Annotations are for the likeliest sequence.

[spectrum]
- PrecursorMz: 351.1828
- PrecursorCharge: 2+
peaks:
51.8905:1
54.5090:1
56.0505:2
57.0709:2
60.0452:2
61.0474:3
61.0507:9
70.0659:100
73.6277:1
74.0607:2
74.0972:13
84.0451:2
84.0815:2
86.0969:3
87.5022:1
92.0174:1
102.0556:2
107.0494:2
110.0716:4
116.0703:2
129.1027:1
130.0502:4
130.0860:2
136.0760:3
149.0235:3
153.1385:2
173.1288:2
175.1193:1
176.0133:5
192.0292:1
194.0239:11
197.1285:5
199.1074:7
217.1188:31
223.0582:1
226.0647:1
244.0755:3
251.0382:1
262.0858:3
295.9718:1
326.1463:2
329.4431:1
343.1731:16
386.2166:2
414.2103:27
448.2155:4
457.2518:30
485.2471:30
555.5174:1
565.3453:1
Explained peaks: 217.1188 = y2 | 343.1731 = b3 | 414.2103 = b4 | 485.2471 = b5 | 102.0556 = y1-H2O | 199.1074 = y2-H2O | 326.1463 = b3-NH3 | 386.2166 = a4 | 457.2518 = a5 | 70.0659 = imm. P | 74.0607 = imm. T
Proposed sequence: RADAAPT
Confidence: 0.70
Observed mass: 700.351 Da

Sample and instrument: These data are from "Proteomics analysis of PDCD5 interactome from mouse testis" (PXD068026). The sample material stems from Mus musculus. Conditions of this sample: material: testis; genotype: wild type; extract: PDCD5 immunoprecipitate. The proteins underwent trypsin digestion. Mass spectrometer: Q Exactive Plus. Processing: isotope clusters collapsed and converted to charge 1; other peaks left as measured.